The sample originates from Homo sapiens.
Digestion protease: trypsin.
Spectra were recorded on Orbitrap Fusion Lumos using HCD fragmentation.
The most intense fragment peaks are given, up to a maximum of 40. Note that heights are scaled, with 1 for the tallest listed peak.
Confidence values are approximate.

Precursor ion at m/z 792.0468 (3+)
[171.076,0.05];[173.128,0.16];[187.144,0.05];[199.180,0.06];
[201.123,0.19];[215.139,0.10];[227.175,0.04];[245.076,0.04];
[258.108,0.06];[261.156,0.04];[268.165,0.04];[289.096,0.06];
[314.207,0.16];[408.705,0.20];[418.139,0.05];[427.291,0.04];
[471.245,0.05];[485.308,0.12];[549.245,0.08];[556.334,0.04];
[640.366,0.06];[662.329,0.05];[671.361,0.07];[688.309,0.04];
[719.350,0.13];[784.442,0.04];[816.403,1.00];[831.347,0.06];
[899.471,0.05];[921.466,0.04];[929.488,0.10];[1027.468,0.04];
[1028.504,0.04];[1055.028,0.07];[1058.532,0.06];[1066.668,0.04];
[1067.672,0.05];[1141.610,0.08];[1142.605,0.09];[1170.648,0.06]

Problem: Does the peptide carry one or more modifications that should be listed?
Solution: Yes, the peptide has carbamidomethylation on C10 and carbamidomethylation on C17.

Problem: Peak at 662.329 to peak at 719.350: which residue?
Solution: The gap is 57.021, which matches glycine (G), residue mass 57.021.

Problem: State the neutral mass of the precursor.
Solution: Take the m/z, subtract 1.00728, multiply what remains by 3, and you get 2373.119 Da.

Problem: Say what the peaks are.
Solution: {"y3": 261.156, "y5": 549.245, "y6": 662.329, "y7": 719.350, "y8": 816.403, "y8++": 408.705, "y9": 929.488, "y10": 1058.532, "b2": 201.123, "b3": 314.207, "b4": 427.291, "b5": 556.334, "b6": 671.361, "b7": 784.442, "b8": 899.471, "a2": 173.128, "internal IL-CO": 199.180, "internal IL": 227.175, "internal ED": 245.076, "internal QE": 258.108, "internal LPG": 268.165, "internal C[Carbamidomethyl]Q": 289.096, "internal EC[Carbamidomethyl]Q": 418.139, "internal ILED": 471.245}

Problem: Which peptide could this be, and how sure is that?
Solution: TVILEDIDEC[Carbamidomethyl]QELPGLC[Carbamidomethyl]QGGK
ID confidence: confident, 99%

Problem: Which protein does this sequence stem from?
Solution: Fibrillin-1 (FBN1, P35555), residues 1601 to 1621.

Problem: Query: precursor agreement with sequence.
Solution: The expected m/z is 792.0470, making the error -0.3 ppm.